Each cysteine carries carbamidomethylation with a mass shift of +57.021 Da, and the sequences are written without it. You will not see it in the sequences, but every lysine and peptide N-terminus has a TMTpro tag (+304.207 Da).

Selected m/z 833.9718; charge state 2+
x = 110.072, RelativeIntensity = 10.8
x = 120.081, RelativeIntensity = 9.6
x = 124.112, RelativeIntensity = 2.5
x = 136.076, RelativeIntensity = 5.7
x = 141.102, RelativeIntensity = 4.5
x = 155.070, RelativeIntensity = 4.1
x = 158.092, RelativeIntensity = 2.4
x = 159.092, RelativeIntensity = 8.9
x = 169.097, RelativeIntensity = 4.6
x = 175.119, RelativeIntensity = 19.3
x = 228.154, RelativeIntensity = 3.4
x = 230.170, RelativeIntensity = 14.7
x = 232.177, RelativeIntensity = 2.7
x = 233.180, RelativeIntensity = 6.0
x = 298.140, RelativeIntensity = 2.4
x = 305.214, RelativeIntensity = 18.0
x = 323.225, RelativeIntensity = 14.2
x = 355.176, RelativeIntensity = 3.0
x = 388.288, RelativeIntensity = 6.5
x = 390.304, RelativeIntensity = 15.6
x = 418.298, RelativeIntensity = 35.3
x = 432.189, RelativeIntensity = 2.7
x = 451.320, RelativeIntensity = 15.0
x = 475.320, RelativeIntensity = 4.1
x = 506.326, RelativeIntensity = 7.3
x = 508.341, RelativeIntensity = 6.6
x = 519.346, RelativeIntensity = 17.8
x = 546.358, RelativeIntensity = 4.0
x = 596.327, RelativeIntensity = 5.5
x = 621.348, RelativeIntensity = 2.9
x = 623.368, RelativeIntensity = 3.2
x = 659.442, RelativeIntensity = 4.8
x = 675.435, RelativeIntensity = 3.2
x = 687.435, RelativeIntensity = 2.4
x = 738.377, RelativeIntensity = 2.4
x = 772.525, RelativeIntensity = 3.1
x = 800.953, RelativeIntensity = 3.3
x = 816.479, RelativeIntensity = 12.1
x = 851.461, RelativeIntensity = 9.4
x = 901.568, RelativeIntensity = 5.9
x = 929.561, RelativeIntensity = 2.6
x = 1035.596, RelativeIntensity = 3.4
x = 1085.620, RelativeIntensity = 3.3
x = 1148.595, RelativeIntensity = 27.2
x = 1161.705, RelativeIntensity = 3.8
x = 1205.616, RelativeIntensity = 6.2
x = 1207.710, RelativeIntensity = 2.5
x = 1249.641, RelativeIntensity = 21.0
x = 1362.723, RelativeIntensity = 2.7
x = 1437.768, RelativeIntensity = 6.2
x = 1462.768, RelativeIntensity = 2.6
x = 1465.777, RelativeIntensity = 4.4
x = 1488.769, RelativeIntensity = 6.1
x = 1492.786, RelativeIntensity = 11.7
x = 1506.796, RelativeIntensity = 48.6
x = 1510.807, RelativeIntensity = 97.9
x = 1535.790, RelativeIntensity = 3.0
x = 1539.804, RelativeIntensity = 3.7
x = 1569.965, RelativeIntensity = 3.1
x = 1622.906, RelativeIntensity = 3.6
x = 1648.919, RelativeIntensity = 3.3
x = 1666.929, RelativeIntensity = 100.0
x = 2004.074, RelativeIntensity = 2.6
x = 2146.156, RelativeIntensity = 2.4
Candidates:
1) ITPAEISSLFER, secure, 99%
Modifications: only the fixed ones
Formula: C69[13C]7H124N16[15N]2O23
Precursor error: +1.7 ppm
Cleavages seen: 6 of 11
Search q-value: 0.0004
Taxon: Python bivittatus
Observed mass: 1665.929 Da
Order not fixed by the main ion series: P3-A4, S7-E11
Fragment assignments: 120.08 -> Imm-F, 158.09 -> y1-NH3, 175.12 -> y1, 298.14 -> int(PAE), 305.21 -> cleaved tag, 390.30 -> a1, 418.30 -> b1, 519.35 -> b2, 659.44 -> a4, 687.44 -> b4, 738.38 -> y6, 816.48 -> b5, 851.46 -> y7, 901.57 -> a6, 929.56 -> b6, 1085.62 -> b8-H2O, 1148.60 -> y10, 1249.64 -> y11, 1666.93 -> p

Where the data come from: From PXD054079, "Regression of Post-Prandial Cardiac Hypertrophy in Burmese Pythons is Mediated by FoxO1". Sample species: Python bivittatus. Sample conditions: material: heart ventricle tissue; mixed: pooled feeding timepoints (TMT multiplex). Protease: trypsin. The spectra were recorded on Q Exactive HF-X. Where isotope peaks gave a fragment's charge, it was converted to its singly charged m/z.